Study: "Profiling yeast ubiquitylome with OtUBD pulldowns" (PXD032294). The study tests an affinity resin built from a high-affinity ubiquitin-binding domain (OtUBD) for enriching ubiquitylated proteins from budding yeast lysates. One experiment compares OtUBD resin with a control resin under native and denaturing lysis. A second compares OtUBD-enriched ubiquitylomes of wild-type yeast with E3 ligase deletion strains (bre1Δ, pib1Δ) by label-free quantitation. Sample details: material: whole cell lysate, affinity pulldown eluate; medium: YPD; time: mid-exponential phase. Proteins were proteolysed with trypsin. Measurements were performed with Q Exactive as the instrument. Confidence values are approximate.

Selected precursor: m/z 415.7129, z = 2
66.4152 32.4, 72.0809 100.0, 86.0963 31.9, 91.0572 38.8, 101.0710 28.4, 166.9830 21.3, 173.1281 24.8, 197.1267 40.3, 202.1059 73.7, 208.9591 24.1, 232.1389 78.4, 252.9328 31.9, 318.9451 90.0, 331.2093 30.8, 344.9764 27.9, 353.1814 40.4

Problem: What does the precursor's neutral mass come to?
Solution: 829.411 Da, obtained as 2 × (m/z − 1.00728).

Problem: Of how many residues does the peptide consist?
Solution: Residues: 7.

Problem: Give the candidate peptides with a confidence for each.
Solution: (-17.03)-QLQM(+15.99)VGR (probable, 95%)

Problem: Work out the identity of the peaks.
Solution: 72.0809: immonium V, 86.0963: immonium L/I, 101.0710: immonium Q, 197.1267: a2, 232.1389: y2, 331.2093: y3, 353.1814: b3

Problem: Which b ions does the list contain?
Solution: b3.

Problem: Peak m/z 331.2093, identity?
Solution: The signal at m/z 331.2093 is annotated y3: the last 3 residues (VGR), charge 1+.

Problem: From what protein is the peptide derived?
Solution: Repressible acid phosphatase (PHO5, P00635), residues 68 to 74.

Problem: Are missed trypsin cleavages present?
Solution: No, none.